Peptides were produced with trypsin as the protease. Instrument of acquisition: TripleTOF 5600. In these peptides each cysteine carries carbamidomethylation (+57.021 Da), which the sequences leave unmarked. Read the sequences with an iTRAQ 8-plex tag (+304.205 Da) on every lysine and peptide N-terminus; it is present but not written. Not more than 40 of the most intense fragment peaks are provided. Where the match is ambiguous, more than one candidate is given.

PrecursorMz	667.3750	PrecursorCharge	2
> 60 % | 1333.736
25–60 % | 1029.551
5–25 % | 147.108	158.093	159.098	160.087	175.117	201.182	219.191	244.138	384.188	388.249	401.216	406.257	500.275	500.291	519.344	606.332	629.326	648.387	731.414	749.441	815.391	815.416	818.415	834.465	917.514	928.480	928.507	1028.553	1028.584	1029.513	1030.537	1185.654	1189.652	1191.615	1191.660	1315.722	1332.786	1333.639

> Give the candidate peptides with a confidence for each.
TIWEVPER, high

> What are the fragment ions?
175.117 [y1] | 401.216 [y3] | 500.275 [y4] | 629.326 [y5] | 815.416 [y6] | 928.480 [y7] | 406.257 [b1] | 519.344 [b2] | 834.465 [b4] | 158.093 [y1-NH3] | 384.188 [y3-NH3] | 1333.736 [p]